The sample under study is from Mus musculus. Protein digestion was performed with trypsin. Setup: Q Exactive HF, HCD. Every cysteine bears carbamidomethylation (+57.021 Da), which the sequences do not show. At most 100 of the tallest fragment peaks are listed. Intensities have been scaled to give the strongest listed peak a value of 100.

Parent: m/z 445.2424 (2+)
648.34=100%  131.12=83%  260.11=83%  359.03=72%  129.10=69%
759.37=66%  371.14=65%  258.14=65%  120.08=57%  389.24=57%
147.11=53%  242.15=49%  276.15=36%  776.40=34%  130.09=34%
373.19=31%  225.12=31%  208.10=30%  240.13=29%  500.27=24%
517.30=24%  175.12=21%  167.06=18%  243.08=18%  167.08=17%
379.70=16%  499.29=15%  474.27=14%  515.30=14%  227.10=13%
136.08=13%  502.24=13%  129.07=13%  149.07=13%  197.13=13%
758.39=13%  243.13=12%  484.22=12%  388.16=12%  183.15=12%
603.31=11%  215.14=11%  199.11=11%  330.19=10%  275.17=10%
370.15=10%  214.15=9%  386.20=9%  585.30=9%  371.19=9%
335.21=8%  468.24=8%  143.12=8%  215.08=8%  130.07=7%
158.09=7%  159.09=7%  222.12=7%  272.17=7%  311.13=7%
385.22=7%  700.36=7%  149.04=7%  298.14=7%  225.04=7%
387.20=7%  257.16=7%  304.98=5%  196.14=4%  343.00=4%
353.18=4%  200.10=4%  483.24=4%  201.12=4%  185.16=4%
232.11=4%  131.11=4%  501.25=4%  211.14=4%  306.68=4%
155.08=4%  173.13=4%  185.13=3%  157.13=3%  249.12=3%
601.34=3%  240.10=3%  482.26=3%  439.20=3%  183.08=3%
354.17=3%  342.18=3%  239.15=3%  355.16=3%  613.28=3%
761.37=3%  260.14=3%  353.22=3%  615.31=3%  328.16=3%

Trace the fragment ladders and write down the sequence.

From precursor m/z 445.2424 and charge 2+, the neutral mass comes to 888.470 Da.

y series, C-terminal end first, starting from the mass of water plus a proton (19.018):
y1 147.11: +128.09 = K
y2 276.15: +129.04 = E
y3 389.24: +113.09 = L/I
y4 517.30: +128.06 = Q
y5 648.34: +131.04 = M
y6 776.40: +128.06 = Q
From the end of the y ladder to the whole peptide (MH+): 113.08 = L/I

Reading from the N-terminal end, the b series starts at a proton (1.007):
b2 242.15: +241.14 = a mass that would fit L/I + Q
b3 373.19: +131.04 = M

LQMQLEK matches; calculated mass 888.474 Da. The ladders do not distinguish L from I.

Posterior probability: 99%
Ions assigned:
mz,ion
648.34,y5
129.10,y1-H2O
759.37,y6-NH3
258.14,y2-H2O
389.24,y3
147.11,y1
242.15,b2
276.15,y2
776.40,y6
130.09,y1-NH3
373.19,b3
225.12,b2-NH3
500.27,y4-NH3
517.30,y4
379.70,y6-H2O²⁺
499.29,y4-H2O
502.24,internal MQLE
758.39,y6-H2O
484.22,b4-NH3
388.16,internal QMQ
214.15,a2
371.19,internal QLE
483.24,b4-H2O